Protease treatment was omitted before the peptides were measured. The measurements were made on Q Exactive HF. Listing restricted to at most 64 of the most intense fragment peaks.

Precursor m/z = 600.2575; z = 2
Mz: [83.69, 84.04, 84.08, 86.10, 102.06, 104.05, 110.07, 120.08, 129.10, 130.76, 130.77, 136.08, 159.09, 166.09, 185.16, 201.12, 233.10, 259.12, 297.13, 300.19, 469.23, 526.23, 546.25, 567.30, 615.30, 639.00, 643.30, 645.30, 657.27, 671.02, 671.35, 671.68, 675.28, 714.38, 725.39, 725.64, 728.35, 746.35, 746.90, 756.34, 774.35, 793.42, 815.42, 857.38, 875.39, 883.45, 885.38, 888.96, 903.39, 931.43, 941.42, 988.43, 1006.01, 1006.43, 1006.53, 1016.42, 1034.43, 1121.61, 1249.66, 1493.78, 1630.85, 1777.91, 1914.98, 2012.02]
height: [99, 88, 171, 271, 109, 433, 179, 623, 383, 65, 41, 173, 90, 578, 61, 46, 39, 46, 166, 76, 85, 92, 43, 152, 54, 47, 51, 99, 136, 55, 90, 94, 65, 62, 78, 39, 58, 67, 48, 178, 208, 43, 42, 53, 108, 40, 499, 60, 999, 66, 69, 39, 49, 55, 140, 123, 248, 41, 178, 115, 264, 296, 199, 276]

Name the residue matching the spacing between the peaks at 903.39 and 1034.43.
Gap: 131.04 | Match: methionine (M) | Residue mass: 131.04

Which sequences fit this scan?
EEERMVEMF
Probability: 99%

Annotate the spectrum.
166.09: y1 | 297.13: y2 | 941.42: y7 | 675.28: b5 | 774.35: b6 | 903.39: b7 | 1034.43: b8 | 526.23: b4-H2O | 657.27: b5-H2O | 756.34: b6-H2O | 885.38: b7-H2O | 1016.42: b8-H2O | 102.06: a1 | 746.35: a6 | 875.39: a7 | 1006.43: a8 | 84.04: imm E-H2O | 104.05: imm M | 120.08: imm F

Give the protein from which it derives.
Kinetochore protein Spc25 (SPC25, Q9HBM1), residues 53 to 61.

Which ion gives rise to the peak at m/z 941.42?
Ion y7 is the peak at m/z 941.42: the last 7 residues (ERMVEMF), charge 1+.